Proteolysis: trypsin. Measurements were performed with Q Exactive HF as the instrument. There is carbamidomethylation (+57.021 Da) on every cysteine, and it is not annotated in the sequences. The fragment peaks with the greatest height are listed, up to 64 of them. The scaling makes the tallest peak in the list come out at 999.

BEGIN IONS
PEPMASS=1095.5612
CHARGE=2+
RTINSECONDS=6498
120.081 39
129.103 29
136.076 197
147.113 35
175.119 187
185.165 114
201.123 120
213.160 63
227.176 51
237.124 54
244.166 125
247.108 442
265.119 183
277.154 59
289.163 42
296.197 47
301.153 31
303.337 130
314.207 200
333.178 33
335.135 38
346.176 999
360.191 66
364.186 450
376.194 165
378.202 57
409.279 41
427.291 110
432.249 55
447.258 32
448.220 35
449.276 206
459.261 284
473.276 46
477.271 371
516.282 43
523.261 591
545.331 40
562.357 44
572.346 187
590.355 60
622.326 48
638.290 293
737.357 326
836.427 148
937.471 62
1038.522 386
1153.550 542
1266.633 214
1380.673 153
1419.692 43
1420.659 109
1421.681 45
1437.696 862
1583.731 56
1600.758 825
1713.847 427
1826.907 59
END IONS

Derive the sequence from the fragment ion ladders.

The precursor sits at m/z 1095.5612 with charge 2+, so the neutral mass is 2189.108 Da.

Stepping through the y ions from the C-terminus, beginning from water plus a proton (19.018):
y1 175.119: +156.101 = R
y2 289.163: +114.044 = N
y3 376.194: +87.031 = S
y4 523.261: +147.067 = F
y5 638.290: +115.029 = D
y6 737.357: +99.067 = V
y7 836.427: +99.070 = V
y8 937.471: +101.044 = T
y9 1038.522: +101.051 = T
y10 1153.550: +115.028 = perhaps D
y11 1266.633: +113.083 = L/I
y12 1380.673: +114.040 = N
y13 1437.696: +57.023 = G
y14 1600.758: +163.062 = Y
y15 1713.847: +113.089 = L/I
From the last y ion up to MH+: 476.27 = a gap (residues unknown)

The b series goes from the N-terminus, and its starting value is a proton (1.007):
b2 265.119: +264.112 = a gap that fits T + Y (order open)
b3 364.186: +99.067 = V
b4 477.271: +113.085 = L/I
b5 590.355: +113.084 = L/I

These steps get as far as [264.112 Da]VLLYGNL[115.028 Da]TTVVDFSNR, leaving the gaps open. Leu and Ile weigh the same, so both are written L.

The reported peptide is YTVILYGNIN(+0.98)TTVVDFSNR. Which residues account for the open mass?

YT weighs 264.111, for the gap of 264.112.
N(+0.98) weighs 115.027, for the gap of 115.028.
Its calculated mass is 2189.100 Da, and the precursor gives 2189.108.

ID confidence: 99%
Peak identities:
m/z 346.18: b(3)-H2O
m/z 1437.70: y(13)
m/z 1600.76: y(14)
m/z 523.26: y(4)
m/z 1153.55: y(10)
m/z 364.19: b(3)
m/z 247.11: b(2)-H2O
m/z 1713.85: y(15)
m/z 1038.52: y(9)
m/z 477.27: b(4)
m/z 737.36: y(6)
m/z 638.29: y(5)
m/z 459.26: b(4)-H2O
m/z 1266.63: y(11)
m/z 449.28: a(4)
m/z 314.21: int TVI
m/z 136.08: Y immonium
m/z 572.35: b(5)-H2O
m/z 175.12: y(1)
m/z 265.12: b(2)
m/z 376.19: y(3)
m/z 1380.67: y(12)
m/z 836.43: y(7)
m/z 201.12: int TV
m/z 185.17: int VI-CO
m/z 427.29: int TVIL
m/z 1420.66: y(13)-NH3
m/z 213.16: int VI
m/z 937.47: y(8)
m/z 590.36: b(5)
m/z 277.15: int LY
m/z 1583.73: y(14)-NH3
m/z 237.12: a(2)
m/z 227.18: int IL
m/z 296.20: int TVI-H2O
m/z 562.36: a(5)
m/z 1419.69: y(13)-H2O
m/z 289.16: y(2)
m/z 120.08: F immonium
m/z 335.14: int YGN
m/z 448.22: int LYGN
m/z 447.26: int ILYG